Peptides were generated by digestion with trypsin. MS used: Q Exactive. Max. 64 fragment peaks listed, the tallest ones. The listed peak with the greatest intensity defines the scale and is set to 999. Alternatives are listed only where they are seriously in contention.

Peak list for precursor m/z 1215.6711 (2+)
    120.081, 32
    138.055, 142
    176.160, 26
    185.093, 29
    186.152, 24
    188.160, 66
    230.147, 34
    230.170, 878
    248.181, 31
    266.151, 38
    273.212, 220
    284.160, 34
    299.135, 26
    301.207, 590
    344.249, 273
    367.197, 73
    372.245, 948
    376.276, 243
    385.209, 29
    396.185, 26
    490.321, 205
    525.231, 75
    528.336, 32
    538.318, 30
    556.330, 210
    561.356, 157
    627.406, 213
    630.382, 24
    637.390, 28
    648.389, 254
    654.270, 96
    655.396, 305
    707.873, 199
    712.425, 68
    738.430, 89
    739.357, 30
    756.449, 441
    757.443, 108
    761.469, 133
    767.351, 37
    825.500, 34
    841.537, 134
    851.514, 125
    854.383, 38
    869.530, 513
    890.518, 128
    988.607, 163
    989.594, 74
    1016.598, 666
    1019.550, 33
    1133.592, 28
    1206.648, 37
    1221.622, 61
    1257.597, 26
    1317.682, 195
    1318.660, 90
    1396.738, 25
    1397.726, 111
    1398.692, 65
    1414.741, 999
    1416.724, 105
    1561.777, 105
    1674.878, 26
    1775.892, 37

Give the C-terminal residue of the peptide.
That is lysine (K).

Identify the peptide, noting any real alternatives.
[TMT6plex]-AAPSVTLFPPSNEELSANK[TMT6plex]
Confidence: firm
Runners-up: none in contention

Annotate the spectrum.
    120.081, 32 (immonium F)
    138.055, 142 (?)
    176.160, 26 (?)
    185.093, 29 (PS internal)
    186.152, 24 (?)
    188.160, 66 (?)
    230.147, 34 (?)
    230.170, 878 (whole tag)
    248.181, 31 (?)
    266.151, 38 (PSV-H2O internal)
    273.212, 220 (a1)
    284.160, 34 (PSV internal)
    299.135, 26 (PSN internal)
    301.207, 590 (b1)
    344.249, 273 (a2)
    367.197, 73 (?)
    372.245, 948 (b2)
    376.276, 243 (y1)
    385.209, 29 (PSVT internal)
    396.185, 26 (PPSN internal)
    490.321, 205 (y2)
    525.231, 75 (PPSNE internal)
    528.336, 32 (a4)
    538.318, 30 (b4-H2O)
    556.330, 210 (b4)
    561.356, 157 (y3)
    627.406, 213 (a5)
    630.382, 24 (y4-H2O)
    637.390, 28 (b5-H2O)
    648.389, 254 (y4)
    654.270, 96 (PPSNEE internal)
    655.396, 305 (b5)
    707.873, 199 (y11²⁺)
    712.425, 68 (?)
    738.430, 89 (b6-H2O)
    739.357, 30 (?)
    756.449, 441 (b6)
    757.443, 108 (?)
    761.469, 133 (y5)
    767.351, 37 (?)
    825.500, 34 (?)
    841.537, 134 (a7)
    851.514, 125 (b7-H2O)
    854.383, 38 (?)
    869.530, 513 (b7)
    890.518, 128 (y6)
    988.607, 163 (a8)
    989.594, 74 (?)
    1016.598, 666 (b8)
    1019.550, 33 (y7)
    1133.592, 28 (y8)
    1206.648, 37 (precursor-H2O²⁺)
    1221.622, 61 (?)
    1257.597, 26 (?)
    1317.682, 195 (y10)
    1318.660, 90 (?)
    1396.738, 25 (y11-H2O)
    1397.726, 111 (y11-NH3)
    1398.692, 65 (?)
    1414.741, 999 (y11)
    1416.724, 105 (?)
    1561.777, 105 (?)
    1674.878, 26 (y13)
    1775.892, 37 (?)

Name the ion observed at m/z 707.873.
Assignment for m/z 707.873: y11²⁺, i.e. the last 11 residues (PPSNEELSANK), charge 2+.

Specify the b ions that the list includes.
b1, b2, b4, b5, b6, b7 and b8.

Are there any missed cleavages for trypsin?
No missed sites.